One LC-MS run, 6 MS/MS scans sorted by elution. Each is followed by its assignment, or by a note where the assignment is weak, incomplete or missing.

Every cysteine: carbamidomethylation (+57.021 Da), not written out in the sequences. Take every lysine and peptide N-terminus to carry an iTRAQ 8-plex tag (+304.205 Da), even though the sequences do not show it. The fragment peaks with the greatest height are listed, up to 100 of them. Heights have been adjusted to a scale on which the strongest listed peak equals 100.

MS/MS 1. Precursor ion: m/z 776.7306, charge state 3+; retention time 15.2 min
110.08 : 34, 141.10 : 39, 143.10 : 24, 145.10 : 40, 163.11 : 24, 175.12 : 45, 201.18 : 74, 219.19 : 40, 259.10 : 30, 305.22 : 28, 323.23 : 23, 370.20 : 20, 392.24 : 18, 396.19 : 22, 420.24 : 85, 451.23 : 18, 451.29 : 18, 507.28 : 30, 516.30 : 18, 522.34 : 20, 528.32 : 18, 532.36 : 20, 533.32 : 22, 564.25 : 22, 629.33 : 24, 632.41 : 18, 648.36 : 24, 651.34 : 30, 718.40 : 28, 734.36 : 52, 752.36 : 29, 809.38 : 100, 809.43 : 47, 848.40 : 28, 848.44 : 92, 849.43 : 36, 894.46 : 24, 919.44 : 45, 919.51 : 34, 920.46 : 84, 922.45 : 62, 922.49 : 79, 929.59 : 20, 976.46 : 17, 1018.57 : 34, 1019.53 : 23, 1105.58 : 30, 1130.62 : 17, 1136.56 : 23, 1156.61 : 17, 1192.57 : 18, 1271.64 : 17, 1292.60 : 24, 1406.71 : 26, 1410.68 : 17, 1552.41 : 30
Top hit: DSSGTGLVDSSVANSNISSAR (high)
Elemental formula: C86[13C]7H158N29[15N]O39
Order not fixed by the main ion series: S3-T5, V8-D9, S11-V12, N14-R21
What each peak is: 392.24: a_1 | 420.24: b_1 | 451.23: y_9-18^2+ | 507.28: b_2 | 629.33: y_6-18 | 734.36: b_5-18 | 752.36: b_5 | 809.38: b_6 | 848.40: y_8 | 919.44: y_9 | 922.49: b_7 | 1105.58: y_11 | 1136.56: b_9 | 1192.57: y_12 | 1292.60: b_11-18 | 1406.71: y_14

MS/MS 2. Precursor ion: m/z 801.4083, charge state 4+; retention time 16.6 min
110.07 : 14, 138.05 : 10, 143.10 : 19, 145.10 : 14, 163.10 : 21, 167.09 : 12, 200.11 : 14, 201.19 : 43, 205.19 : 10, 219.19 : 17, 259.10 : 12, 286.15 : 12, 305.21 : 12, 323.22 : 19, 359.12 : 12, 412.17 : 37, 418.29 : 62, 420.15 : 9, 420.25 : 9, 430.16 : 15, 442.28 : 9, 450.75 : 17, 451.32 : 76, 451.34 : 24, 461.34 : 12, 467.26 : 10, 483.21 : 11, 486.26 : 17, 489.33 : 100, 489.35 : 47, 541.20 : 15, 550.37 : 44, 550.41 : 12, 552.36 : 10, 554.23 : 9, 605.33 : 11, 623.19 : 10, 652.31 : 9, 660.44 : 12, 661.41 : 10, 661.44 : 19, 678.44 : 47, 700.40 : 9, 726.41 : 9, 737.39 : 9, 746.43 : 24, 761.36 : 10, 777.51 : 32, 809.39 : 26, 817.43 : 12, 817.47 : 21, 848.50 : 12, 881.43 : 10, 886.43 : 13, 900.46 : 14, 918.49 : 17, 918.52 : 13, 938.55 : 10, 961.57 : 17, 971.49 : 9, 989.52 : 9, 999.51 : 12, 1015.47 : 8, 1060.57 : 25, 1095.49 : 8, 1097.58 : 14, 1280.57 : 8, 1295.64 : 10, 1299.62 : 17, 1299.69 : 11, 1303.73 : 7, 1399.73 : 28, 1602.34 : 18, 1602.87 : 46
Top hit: LAPCATAAQDENASVSQSCCVQVK (high)
Elemental formula: C117[13C]14H220N38[15N]2O46S3
Order not fixed by the main ion series: P3-C4, A5-T6, Q9-S18
What each peak is: 418.29: b_1 | 430.16: int. DENA | 451.32: y_1 | 461.34: a_2 | 489.33: b_2 | 550.37: y_2 | 661.41: y_3-17 | 678.44: y_3 | 746.43: b_4 | 777.51: y_4 | 918.49: b_6 | 989.52: b_7 | 1060.57: b_8 | 1097.58: y_6 | 1295.64: y_8-17

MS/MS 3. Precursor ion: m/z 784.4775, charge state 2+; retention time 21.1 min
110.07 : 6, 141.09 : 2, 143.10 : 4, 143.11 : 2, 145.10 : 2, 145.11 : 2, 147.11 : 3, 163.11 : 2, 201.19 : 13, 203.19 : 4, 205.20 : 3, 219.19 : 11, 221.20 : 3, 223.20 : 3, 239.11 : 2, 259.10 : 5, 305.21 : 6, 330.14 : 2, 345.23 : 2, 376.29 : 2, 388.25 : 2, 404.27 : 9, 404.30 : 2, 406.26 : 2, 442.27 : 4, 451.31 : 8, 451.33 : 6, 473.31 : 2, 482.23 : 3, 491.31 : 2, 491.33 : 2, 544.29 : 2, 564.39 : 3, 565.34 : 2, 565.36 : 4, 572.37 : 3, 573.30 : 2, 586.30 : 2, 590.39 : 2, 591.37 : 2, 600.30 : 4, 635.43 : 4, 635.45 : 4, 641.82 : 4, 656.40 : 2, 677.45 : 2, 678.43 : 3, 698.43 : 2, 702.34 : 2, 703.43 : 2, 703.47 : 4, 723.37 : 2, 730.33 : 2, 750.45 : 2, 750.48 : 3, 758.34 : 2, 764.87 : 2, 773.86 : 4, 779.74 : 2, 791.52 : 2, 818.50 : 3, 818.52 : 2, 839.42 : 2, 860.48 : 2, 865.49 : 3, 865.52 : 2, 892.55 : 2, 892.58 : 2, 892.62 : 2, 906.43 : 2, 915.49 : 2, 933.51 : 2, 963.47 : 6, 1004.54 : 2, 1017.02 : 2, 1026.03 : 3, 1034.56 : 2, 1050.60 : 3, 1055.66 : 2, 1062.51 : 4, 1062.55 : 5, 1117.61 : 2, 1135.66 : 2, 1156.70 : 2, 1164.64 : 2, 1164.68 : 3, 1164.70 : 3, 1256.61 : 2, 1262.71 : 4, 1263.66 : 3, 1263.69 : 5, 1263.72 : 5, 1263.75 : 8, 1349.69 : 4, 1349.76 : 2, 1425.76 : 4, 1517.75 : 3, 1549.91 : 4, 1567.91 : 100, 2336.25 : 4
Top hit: VDALDGEIK (moderate); TLAIDADLK (very low)
More than one peptide fits the precursor and some of the fragments.
What each peak is, assuming the first: 305.21: tag ion | 376.29: a_1 | 404.27: b_1 | 451.31: y_1 | 491.31: a_2 | 564.39: y_2 | 703.43: b_4 | 750.48: y_4 | 865.49: y_5 | 1004.54: b_7 | 1117.61: b_8 | 1164.64: y_8 | 1567.91: precursor

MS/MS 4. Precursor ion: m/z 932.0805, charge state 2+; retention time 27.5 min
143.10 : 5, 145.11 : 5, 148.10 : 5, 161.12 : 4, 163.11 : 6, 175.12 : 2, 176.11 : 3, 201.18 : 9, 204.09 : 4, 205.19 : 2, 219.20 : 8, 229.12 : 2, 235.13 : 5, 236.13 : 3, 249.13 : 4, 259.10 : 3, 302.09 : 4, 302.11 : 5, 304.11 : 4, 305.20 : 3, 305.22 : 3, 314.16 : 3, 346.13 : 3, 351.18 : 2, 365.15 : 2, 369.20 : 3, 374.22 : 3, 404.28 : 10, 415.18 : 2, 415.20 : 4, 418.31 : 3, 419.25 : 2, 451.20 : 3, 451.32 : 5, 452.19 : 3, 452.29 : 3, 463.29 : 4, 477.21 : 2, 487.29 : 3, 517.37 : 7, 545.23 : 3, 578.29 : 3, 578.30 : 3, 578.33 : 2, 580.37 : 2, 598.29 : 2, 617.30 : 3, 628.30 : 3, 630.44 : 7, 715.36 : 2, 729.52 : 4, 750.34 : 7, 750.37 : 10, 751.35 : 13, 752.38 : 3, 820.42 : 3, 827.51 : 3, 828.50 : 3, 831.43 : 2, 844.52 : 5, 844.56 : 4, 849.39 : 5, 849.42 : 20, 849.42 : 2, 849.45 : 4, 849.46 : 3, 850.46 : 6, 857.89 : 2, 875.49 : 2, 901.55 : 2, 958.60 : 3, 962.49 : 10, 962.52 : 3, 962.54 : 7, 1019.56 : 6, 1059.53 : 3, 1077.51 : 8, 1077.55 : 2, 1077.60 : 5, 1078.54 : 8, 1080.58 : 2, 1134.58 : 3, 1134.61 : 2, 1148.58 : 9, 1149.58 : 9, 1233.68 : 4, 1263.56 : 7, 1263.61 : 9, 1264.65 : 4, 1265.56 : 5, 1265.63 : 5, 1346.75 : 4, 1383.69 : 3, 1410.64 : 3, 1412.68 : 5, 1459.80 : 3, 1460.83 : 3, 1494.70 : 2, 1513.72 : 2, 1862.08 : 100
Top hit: VLLVDGGPIDEK (high)
Elemental formula: C70[13C]14H143N19[15N]2O25
Order not fixed by the main ion series: P8-D10
What each peak is: 404.28: b_1 | 451.32: y_1 | 517.37: b_2 | 580.37: y_2 | 630.44: b_3 | 729.52: b_4 | 958.60: b_7 | 962.54: y_6 | 1019.56: y_7 | 1134.58: y_8 | 1233.68: y_9 | 1346.75: y_10

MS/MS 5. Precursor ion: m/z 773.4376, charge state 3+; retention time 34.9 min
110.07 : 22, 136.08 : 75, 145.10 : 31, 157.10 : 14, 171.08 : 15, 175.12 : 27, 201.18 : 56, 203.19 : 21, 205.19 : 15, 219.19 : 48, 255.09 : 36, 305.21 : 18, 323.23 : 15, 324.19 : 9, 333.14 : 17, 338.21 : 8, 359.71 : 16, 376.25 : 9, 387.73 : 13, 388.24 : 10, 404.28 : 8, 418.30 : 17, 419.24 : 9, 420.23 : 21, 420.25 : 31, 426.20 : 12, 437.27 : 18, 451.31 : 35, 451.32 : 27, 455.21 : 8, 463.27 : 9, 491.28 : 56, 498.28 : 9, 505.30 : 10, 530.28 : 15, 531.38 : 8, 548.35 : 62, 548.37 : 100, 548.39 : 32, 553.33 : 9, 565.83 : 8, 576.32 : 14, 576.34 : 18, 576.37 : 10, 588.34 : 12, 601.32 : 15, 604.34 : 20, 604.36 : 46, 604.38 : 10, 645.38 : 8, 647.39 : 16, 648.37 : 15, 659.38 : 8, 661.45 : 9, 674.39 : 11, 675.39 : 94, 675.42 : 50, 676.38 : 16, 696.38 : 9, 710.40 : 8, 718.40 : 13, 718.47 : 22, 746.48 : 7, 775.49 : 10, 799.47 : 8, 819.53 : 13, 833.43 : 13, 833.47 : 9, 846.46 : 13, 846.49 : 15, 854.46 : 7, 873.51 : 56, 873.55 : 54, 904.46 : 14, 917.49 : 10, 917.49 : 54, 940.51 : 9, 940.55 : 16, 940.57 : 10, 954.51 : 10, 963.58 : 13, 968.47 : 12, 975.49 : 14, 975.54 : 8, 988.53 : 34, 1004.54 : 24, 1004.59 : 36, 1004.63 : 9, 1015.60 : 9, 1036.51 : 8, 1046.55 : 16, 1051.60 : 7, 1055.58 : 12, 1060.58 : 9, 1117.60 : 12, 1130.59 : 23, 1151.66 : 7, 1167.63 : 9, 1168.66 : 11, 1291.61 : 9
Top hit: DAIAVVMYTSGSTGLPK (very high)
Elemental formula: C89[13C]14H172N24[15N]2O31S
Order not fixed by the main ion series: T9-S10, G11-S12
What each peak is: 136.08: Imm-Y | 333.14: int. TSGS | 420.25: b_1 | 451.32: y_1 | 463.27: a_2 | 491.28: b_2 | 548.37: y_2 | 576.34: y_9^2+ | 576.37: a_3 | 604.36: b_3 | 661.45: y_3 | 675.39: b_4 | 718.47: y_4 | 819.53: y_5 | 873.55: b_6 | 963.58: y_7 | 1004.59: b_7 | 1151.66: y_9 | 1167.63: b_8

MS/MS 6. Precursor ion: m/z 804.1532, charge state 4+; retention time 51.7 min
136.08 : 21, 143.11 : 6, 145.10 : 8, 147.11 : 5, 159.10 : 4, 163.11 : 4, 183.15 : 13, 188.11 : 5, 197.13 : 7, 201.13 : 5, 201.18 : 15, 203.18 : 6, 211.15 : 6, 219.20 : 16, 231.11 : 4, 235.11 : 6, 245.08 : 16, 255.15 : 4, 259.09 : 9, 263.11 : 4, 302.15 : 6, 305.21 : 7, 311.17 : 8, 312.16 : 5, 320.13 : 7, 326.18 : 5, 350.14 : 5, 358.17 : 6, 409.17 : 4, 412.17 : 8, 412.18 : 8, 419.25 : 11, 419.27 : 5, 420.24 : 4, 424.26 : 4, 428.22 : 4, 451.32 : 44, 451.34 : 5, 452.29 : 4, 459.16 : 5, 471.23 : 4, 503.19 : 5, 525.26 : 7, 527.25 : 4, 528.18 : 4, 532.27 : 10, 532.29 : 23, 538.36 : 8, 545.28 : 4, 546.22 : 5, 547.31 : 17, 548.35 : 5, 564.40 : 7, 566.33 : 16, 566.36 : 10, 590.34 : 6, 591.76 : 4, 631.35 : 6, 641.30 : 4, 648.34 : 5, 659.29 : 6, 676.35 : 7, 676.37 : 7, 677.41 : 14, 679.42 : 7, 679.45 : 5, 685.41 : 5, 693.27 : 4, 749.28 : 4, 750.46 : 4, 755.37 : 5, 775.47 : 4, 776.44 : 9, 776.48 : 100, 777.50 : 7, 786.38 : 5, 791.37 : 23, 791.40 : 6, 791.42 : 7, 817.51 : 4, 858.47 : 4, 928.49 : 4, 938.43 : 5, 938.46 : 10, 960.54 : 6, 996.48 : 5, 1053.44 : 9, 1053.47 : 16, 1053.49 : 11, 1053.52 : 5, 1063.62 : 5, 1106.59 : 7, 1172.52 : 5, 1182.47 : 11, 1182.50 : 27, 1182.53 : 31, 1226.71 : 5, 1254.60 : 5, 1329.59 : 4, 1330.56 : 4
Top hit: NQEDFDEFSDVDELYSSLPLDK (very high)
Elemental formula: C128[13C]14H213N31[15N]2O51
Order not fixed by the main ion series: S9-L14, S16-L18, P19-L20
What each peak is: 136.08: Imm-Y | 305.21: tag ion | 350.14: int. FSD | 419.25: b_1 | 451.32: y_1 | 547.31: b_2 | 566.36: y_2 | 676.35: b_3 | 776.48: y_4 | 791.40: b_4 | 938.46: b_5 | 1053.49: b_6 | 1063.62: y_7 | 1182.53: b_7 | 1226.71: y_8 | 1329.59: b_8

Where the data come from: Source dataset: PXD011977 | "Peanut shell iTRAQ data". Sample species: Arachis hypogaea. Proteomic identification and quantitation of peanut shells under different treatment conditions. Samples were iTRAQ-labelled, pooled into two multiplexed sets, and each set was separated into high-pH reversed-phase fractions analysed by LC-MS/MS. Conditions of this sample: run type: fraction series; material: shell; extract: high-pH reversed-phase peptide fraction; itraq channels: mixed treatment conditions. For digestion, trypsin was used. MS/MS acquired on TripleTOF 5600.